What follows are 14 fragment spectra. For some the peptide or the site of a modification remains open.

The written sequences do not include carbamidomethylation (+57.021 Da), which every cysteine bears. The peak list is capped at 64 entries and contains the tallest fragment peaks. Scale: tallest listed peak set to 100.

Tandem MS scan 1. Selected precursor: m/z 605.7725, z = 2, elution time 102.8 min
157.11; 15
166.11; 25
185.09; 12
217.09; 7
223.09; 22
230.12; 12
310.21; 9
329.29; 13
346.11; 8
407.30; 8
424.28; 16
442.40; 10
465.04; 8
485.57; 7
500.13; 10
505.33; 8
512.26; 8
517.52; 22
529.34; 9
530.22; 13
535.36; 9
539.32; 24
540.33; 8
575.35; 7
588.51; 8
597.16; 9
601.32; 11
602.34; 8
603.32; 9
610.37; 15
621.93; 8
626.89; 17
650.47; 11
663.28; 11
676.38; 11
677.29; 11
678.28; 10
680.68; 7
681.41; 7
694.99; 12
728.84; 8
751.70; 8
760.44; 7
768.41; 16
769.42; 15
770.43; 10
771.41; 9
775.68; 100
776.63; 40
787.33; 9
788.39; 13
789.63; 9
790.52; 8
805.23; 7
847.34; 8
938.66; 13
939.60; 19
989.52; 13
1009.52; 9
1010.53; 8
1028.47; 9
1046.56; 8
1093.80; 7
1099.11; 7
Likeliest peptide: ALSEEAWNSGF (confidence 0.99)
Precursor mass error: +0.2 ppm
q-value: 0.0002
Precursor neutral mass: 1209.530 Da
Peptide ends: one end was not made by the enzyme
Order not shown by the fragments: A1-L2
Peak labels: 166.11: y1, 223.09: y2, 310.21: y3, 424.28: y4, 610.37: y5, 681.41: y6, 939.60: y8, 185.09: b2, 530.22: b5, 601.32: b6, 787.33: b7, 663.28: y6-H2O, 1009.52: y9-NH3, 512.26: b5-H2O, 1028.47: b10-NH3, 157.11: a2

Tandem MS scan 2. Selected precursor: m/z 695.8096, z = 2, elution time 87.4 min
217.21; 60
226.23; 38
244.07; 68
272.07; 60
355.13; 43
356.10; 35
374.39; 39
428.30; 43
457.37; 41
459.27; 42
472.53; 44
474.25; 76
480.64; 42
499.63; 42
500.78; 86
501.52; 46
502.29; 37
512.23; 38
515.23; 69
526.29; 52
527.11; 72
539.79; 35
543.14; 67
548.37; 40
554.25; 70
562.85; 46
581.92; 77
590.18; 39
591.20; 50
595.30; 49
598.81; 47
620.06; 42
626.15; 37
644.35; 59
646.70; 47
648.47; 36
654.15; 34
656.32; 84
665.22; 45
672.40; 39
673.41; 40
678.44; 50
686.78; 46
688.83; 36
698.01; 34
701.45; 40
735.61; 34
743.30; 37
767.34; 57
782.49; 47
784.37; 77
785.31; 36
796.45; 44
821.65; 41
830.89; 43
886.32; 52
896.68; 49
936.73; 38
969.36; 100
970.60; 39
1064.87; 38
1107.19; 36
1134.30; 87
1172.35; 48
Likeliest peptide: no confident match
Precursor neutral mass: 1389.605 Da

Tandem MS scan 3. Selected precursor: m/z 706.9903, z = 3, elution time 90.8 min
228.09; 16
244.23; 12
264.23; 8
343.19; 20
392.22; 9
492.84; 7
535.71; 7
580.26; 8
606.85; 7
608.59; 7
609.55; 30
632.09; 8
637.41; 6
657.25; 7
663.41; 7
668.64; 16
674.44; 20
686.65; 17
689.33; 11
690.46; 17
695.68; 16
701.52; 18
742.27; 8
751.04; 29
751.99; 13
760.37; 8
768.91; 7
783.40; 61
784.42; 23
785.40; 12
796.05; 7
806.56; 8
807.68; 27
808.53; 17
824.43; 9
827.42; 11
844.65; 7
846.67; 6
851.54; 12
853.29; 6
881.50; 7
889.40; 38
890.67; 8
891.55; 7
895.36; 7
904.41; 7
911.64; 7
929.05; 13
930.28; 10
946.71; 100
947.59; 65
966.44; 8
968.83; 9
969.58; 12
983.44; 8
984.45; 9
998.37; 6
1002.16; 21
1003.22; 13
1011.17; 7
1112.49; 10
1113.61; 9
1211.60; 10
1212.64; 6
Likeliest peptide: VQDYLECVESLPHDMQR (confidence 0.99)
Precursor mass error: -0.9 ppm
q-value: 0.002
Precursor neutral mass: 2117.949 Da
Peptide ends: one end was not made by the enzyme
Order not shown by the fragments: V1-Q2, S10-L11, P12-R17
Peak labels: 783.40: y6, 392.22: y6(2+), 983.44: y8, 1112.49: y9, 1211.60: y10, 686.65: y11(2+), 751.04: y12(2+), 807.68: y13(2+), 889.40: y14(2+), 946.71: y15(2+), 228.09: b2, 343.19: b3, 966.44: y8-NH3, 784.42: y6 isotope, 1113.61: y9 isotope, 1212.64: y10 isotope

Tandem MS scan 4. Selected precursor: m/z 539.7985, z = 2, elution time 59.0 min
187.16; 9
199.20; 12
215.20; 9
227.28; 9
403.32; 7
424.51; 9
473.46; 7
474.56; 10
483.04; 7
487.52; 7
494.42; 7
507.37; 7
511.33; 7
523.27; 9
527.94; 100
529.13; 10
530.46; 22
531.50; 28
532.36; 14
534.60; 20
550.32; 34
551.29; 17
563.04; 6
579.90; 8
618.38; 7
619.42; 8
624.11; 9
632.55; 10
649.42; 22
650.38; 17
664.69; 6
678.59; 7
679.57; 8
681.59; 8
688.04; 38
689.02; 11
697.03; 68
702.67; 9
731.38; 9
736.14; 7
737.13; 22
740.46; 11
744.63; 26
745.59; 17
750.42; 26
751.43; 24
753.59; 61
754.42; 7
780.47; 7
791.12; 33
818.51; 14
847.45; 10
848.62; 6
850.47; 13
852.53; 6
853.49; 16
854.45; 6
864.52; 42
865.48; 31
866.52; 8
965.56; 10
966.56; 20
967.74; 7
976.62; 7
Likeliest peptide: LTNTVFIDR (confidence 0.99)
Precursor mass error: +0.5 ppm
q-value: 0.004
Precursor neutral mass: 1077.582 Da
Peptide ends: one end was not made by the enzyme
Order not shown by the fragments: I7-R9
Peak labels: 403.32: y3, 550.32: y4, 649.42: y5, 750.42: y6, 864.52: y7, 965.56: y8, 215.20: b2, 847.45: y7-NH3, 511.33: b5-H2O, 187.16: a2, 551.29: y4 isotope, 848.62: y7-NH3 isotope

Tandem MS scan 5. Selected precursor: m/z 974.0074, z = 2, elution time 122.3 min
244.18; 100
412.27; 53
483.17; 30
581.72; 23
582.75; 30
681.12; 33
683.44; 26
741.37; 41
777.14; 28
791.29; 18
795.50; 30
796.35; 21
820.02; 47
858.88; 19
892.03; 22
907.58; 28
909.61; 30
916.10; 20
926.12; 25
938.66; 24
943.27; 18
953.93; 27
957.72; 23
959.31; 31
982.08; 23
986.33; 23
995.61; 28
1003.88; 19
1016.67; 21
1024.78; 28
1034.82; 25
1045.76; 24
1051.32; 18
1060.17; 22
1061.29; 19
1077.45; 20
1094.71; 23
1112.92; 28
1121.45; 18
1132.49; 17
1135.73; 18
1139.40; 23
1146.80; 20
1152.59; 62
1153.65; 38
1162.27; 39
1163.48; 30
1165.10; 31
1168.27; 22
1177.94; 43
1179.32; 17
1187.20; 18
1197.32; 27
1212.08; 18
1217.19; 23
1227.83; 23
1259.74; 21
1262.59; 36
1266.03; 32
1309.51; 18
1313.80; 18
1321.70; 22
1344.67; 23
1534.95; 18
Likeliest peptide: LDVTLGPVPEIGGSEAPAPQ (confidence 0.75)
Precursor neutral mass: 1946.000 Da
Peak labels: 244.18: y2, 412.27: y4, 483.17: y5, 1152.59: y12, 795.50: b8, 1153.65: y12 isotope

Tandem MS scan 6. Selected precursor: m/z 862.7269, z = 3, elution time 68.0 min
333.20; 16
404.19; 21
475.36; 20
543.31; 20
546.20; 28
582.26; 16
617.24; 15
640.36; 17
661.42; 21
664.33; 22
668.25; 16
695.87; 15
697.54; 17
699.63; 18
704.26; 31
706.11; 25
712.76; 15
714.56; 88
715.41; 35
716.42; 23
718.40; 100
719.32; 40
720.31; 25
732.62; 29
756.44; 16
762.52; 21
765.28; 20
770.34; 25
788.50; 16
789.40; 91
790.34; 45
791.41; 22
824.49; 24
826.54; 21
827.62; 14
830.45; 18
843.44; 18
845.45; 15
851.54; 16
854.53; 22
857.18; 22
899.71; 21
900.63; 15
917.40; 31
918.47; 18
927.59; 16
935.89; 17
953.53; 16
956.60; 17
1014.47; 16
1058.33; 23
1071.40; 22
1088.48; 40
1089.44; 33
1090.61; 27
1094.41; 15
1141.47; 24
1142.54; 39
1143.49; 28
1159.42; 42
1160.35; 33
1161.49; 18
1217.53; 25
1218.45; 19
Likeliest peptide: NEGQLN[+0.9840]GETNTPIEGNQAGDAAASAR (confidence 0.45) or N[+0.9840]EGQLNGETNTPIEGNQAGDAAASAR (confidence 0.20) or NEGQLNGETN[+0.9840]TPIEGNQAGDAAASAR (confidence 0.20) or NEGQ[+0.9840]LNGETNTPIEGNQAGDAAASAR (confidence 0.10)
Precursor neutral mass: 2585.159 Da
Peak labels (first sequence): 333.20: y3, 404.19: y4, 475.36: y5, 546.20: y6, 661.42: y7, 718.40: y8, 789.40: y9, 917.40: y10, 1088.48: y12, 1217.53: y13, 714.56: y15(2+), 843.44: b8, 1058.33: b10, 1159.42: b11, 899.71: b17(2+), 1141.47: b11-H2O, 719.32: y8 isotope, 790.34: y9 isotope, 918.47: y10 isotope, 1089.44: y12 isotope, 1160.35: b11 isotope, 1218.45: y13 isotope

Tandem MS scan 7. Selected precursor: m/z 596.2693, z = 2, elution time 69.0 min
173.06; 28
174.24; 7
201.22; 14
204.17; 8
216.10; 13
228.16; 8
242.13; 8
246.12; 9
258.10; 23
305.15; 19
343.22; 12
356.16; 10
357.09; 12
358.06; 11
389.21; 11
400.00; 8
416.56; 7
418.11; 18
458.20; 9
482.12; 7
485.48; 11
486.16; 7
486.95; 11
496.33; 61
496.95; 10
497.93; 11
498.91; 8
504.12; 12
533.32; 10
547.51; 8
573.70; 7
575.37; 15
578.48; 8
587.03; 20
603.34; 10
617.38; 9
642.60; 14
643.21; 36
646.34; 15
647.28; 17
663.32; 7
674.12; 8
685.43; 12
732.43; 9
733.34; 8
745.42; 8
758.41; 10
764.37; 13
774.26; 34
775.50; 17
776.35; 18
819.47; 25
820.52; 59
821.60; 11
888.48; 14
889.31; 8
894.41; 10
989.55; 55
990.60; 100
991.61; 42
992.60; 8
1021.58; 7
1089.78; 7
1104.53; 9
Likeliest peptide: AADCDLQITNA (confidence 0.70)
Precursor neutral mass: 1190.524 Da
Peak labels: 204.17: y2, 305.15: y3, 258.10: b3, 646.34: b6, 400.00: b4-H2O, 418.11: b4 or y4, 774.26: b7 or y7

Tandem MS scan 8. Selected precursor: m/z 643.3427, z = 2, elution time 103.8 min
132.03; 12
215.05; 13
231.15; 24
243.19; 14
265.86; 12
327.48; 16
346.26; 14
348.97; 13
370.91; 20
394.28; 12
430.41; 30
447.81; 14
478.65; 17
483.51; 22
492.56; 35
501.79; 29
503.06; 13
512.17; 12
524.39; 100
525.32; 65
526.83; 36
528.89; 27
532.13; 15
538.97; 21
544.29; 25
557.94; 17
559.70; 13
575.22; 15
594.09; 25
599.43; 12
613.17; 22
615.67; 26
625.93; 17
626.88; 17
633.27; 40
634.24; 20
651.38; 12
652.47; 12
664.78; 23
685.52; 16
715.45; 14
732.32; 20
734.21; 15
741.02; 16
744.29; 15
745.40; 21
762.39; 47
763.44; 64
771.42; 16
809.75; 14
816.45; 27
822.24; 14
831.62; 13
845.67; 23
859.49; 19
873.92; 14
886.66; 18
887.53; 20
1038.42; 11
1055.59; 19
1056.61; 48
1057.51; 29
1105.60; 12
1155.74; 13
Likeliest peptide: FSGVNEQPPVVL (confidence 0.75)
Precursor neutral mass: 1284.671 Da
Peak labels: 132.03: y1, 231.15: y2, 524.39: y5, 762.39: b7, 859.49: b8, 1055.59: b10, 744.29: b7-H2O, 745.40: b7-NH3

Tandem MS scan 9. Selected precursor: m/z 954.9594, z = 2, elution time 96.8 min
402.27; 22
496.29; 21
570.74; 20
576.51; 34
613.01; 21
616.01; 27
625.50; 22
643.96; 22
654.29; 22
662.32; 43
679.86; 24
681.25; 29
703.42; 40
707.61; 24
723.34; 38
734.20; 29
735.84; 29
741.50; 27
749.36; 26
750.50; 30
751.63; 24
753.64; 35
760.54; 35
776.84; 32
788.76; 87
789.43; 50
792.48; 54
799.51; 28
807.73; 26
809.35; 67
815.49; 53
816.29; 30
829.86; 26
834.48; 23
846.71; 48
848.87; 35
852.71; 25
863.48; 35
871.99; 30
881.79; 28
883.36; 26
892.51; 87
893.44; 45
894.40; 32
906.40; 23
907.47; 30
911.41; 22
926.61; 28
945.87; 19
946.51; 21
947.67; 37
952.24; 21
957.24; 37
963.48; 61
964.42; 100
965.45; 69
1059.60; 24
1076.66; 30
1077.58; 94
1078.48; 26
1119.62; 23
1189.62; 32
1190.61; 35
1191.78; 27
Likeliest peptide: AFDPTSTLLATGGCDGAVR (confidence 0.90)
Precursor mass error: -0.3 ppm
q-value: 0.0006
Precursor neutral mass: 1907.904 Da
Peptide ends: one end was not made by the enzyme
Order not shown by the fragments: A1-T7, T11-G12, G13-D15, G16-R19
Peak labels: 402.27: y4, 734.20: y7, 892.51: y9, 963.48: y10, 1076.66: y11, 1189.62: y12, 815.49: b8-H2O, 945.87: prec-H2O(2+), 893.44: y9 isotope

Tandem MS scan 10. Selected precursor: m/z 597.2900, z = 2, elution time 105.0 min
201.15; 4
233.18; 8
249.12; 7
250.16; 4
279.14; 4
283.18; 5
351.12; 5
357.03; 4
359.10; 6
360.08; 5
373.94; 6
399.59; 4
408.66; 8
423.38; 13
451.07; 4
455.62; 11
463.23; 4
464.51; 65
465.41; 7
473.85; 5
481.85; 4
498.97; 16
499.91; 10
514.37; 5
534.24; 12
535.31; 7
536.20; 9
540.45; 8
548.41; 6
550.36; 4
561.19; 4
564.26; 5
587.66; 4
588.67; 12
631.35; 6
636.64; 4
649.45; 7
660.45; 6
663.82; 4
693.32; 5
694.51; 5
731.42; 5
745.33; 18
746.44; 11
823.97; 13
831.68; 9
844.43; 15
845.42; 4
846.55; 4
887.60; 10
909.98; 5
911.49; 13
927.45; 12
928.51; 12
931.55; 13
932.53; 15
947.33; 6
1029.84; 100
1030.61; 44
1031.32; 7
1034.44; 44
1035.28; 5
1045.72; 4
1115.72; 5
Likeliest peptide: MM[+15.9949]AIAPNVTVM (confidence 0.50) or M[+15.9949]MAIAPNVTVM (confidence 0.25)
Precursor neutral mass: 1192.565 Da
Peak labels (first sequence): 249.12: y2, 660.45: y6, 731.42: y7, 279.14: b2, 463.23: b4, 534.24: b5, 631.35: b6, 745.33: b7, 927.45: b9-H2O, 928.51: b9-NH3, 844.43: y8 or b8

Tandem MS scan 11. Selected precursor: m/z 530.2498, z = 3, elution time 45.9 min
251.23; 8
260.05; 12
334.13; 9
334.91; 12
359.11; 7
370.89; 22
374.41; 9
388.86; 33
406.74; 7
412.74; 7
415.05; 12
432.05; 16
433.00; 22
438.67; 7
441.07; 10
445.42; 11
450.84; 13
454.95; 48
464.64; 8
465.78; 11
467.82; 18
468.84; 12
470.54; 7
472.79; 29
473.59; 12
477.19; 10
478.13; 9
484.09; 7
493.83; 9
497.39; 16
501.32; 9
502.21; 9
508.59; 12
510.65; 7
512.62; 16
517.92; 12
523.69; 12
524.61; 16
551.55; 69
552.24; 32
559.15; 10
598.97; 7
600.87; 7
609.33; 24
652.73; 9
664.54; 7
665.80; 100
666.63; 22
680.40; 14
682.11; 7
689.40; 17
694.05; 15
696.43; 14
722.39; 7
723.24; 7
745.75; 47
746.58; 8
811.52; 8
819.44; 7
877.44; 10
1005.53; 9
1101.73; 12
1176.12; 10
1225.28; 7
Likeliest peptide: VCLDPDMEKAPEGK (confidence 0.45)
Precursor neutral mass: 1587.728 Da
Peak labels: 501.32: y5, 251.23: y5(2+), 445.42: y8(2+), 551.55: y10(2+), 665.80: y12(2+), 745.75: y13(2+), 497.39: y13(3+), 260.05: b2, 370.89: y7-H2O(2+), 524.61: prec-H2O(3+)

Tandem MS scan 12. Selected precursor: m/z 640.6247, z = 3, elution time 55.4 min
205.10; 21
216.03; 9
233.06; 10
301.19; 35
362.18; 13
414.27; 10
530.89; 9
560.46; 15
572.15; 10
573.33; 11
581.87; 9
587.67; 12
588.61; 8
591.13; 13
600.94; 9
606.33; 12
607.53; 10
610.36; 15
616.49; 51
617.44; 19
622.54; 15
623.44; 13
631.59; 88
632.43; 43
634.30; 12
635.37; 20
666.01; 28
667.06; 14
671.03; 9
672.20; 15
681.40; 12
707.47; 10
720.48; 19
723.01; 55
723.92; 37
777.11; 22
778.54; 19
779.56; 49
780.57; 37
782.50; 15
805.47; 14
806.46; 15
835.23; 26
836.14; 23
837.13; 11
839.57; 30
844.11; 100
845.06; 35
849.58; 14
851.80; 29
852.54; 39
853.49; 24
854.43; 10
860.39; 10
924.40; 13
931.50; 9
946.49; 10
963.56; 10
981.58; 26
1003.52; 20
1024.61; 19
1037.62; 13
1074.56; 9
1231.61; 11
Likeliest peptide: TMELN[+0.9840]VGNEASFHGQER (confidence 0.85)
Precursor mass error: +2.3 ppm
Precursor neutral mass: 1918.852 Da
Order not shown by the fragments: T1-M2, N8-E9, A10-R17
Peak labels: 931.50: y8, 587.67: y10(2+), 1231.61: y11, 616.49: y11(2+), 666.01: y12(2+), 723.01: y13(2+), 779.56: y14(2+), 844.11: y15(2+), 233.06: b2, 362.18: b3, 414.27: y3-H2O, 572.15: b5-H2O, 672.20: b6-NH3, 707.47: b13-H2O(2+), 205.10: a2, 530.89: y9(2+) or b10(2+), 860.39: y7 or b8

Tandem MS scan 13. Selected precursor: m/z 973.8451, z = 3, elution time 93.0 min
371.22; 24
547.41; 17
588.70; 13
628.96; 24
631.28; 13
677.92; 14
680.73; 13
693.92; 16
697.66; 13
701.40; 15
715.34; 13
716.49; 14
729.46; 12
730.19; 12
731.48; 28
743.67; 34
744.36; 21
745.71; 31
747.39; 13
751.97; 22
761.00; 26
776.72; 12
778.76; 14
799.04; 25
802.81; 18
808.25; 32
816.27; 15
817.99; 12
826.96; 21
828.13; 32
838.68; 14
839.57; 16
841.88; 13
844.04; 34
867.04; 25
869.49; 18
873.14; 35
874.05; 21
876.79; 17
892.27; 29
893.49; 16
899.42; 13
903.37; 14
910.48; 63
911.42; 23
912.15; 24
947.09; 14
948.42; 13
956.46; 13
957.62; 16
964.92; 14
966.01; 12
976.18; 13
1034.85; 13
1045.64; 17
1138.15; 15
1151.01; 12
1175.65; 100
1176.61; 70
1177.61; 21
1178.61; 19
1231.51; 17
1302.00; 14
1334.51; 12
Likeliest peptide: TAVVQTTPPHDLAATQIPPAPPSPSIQGQ (confidence 0.85)
Precursor mass error: -0.1 ppm
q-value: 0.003
Precursor neutral mass: 2918.513 Da
Peptide ends: one end was not made by the enzyme
Order not shown by the fragments: T1-V4, Q5-T7, P8-I17, P18-A20, S23-Q29
Peak labels: 716.49: y7, 910.48: y9, 1175.65: y12, 371.22: b4, 701.40: b7, 873.14: b17(2+), 743.67: b15-H2O(2+), 911.42: y9 isotope, 1176.61: y12 isotope

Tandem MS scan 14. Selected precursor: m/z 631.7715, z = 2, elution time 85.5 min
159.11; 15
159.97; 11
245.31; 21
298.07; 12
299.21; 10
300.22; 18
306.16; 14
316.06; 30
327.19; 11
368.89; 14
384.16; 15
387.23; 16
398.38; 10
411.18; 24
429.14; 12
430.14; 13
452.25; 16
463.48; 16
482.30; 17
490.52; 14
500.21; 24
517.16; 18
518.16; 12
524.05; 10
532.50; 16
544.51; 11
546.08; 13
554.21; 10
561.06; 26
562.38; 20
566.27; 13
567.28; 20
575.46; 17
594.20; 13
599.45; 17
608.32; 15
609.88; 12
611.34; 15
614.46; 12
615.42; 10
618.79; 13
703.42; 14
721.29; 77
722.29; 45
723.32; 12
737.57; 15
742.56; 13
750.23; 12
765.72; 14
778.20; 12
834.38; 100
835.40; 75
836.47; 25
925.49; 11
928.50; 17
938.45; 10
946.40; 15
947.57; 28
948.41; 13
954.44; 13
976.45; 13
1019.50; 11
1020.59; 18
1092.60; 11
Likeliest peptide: EDALICFEEH (confidence 0.99)
Precursor mass error: -0.0 ppm
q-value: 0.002
Precursor neutral mass: 1261.528 Da
Peptide ends: one end was not made by the enzyme
Order not shown by the fragments: D2-A3, F7-H10
Peak labels: 561.06: y4, 721.29: y5, 834.38: y6, 947.57: y7, 567.28: y9(2+), 316.06: b3, 429.14: b4, 298.07: b3-H2O, 411.18: b4-H2O, 722.29: y5 isotope, 948.41: y7 isotope

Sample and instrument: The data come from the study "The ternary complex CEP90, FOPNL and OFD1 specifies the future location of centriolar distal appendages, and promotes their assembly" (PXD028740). Sample from Homo sapiens. Conditions of this sample: strain: HEK293 Flp-In T-REx; material: centrosome-nucleus complexes; extract: streptavidin pull-down (BioID). Proteins were proteolysed with trypsin. Peptides were fragmented with CID and the spectra were recorded on Orbitrap Fusion. MS2 resolution: low (0.5 m/z tolerance).